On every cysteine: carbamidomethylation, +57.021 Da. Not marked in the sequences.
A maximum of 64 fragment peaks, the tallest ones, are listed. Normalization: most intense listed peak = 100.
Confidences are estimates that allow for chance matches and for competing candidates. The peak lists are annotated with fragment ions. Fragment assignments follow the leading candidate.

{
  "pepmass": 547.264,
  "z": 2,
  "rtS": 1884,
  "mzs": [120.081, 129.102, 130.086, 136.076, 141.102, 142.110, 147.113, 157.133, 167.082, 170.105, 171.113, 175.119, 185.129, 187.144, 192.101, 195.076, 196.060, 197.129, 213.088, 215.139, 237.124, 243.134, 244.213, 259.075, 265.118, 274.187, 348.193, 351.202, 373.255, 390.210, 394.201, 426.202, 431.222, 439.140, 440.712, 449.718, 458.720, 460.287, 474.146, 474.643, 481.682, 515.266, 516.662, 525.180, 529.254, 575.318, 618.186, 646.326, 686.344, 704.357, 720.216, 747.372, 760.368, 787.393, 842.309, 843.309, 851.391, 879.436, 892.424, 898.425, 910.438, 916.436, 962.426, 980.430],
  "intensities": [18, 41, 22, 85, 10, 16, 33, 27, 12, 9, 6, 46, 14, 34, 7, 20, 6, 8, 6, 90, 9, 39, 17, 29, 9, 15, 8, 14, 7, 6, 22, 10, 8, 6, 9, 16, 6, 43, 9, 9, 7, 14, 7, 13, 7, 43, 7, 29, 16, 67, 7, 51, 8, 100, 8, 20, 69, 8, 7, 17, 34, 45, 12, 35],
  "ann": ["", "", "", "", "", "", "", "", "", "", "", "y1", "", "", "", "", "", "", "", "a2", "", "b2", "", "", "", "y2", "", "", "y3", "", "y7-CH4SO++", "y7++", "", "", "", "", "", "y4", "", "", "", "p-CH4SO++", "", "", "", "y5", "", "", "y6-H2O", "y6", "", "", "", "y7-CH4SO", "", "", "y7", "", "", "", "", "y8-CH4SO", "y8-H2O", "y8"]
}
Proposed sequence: IEM[Oxidation]EDSVVR (high, 99%)
Formula: C44H76N12O18S | Theoretical neutral mass: 1092.5121 Da | Explained intensity: 47% | Protein's organism: Entamoeba histolytica | Neutral mass: 1092.513 Da
Probably co-isolated: ALYTANASQR (2+), giving 185.129 is b2; 348.193 is b3; 390.210 is y3; 646.326 is y6; 747.372 is y7; 910.438 is y8

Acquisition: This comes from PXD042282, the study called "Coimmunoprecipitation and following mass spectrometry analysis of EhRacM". The sample material stems from Entamoeba histolytica HM-1:IMSS. Recorded for this sample: strain: HM-1:IMSS; material: trophozoites; genotype: HA-EhRacM overexpression; treatment: DSP crosslinking; medium: BIS medium; extract: anti-HA co-immunoprecipitation eluate. The protease here was trypsin. Acquisition was done on Orbitrap Fusion Lumos.